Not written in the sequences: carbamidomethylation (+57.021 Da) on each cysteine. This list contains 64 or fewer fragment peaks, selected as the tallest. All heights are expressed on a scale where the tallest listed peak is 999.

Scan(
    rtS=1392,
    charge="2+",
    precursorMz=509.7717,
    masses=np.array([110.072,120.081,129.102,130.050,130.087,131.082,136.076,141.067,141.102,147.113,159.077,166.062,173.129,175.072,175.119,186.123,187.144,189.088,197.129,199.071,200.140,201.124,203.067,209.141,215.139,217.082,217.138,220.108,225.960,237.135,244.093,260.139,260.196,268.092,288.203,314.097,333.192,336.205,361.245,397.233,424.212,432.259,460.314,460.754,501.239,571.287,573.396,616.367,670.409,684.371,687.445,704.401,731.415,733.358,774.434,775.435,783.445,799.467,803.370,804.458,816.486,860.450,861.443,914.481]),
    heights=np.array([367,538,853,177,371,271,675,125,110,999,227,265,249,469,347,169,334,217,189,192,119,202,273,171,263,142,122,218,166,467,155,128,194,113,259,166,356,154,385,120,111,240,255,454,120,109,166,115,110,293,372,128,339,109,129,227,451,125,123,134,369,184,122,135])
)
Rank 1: DSENLVTIK (confidence 90%)
PTMs: none | Molecular formula: C43H75N11O17 | Bonds covered: 7 of 8 | Observed mass: 1017.529 Da
Annotation: 147.113 is y1, 260.196 is y2, 361.245 is y3, 460.314 is y4, 573.396 is y5, 687.445 is y6, 816.486 is y7, 203.067 is b2, 129.102 is y1-H2O, 130.087 is y1-NH3, 670.409 is y6-NH3, 799.467 is y7-NH3, 314.097 is b3-H2O, 175.072 is a2
Apparently also in the isolation window: VHVIFNYK, 2+, precursor 510.29. Ions: 237.135 is b2, 336.205 is b3, 571.287 is y4, 684.371 is y5, 783.445 is y6

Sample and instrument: Organism(s): Scophthalmus maximus. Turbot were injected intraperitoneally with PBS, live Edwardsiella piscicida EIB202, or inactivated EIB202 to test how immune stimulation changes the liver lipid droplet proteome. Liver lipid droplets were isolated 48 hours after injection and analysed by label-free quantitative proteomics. Sample details: material: liver lipid droplets; time: 48 hours post-injection; treatment: PBS injection (control). Digest: trypsin. How were the spectra acquired? On Q Exactive HF, using HCD.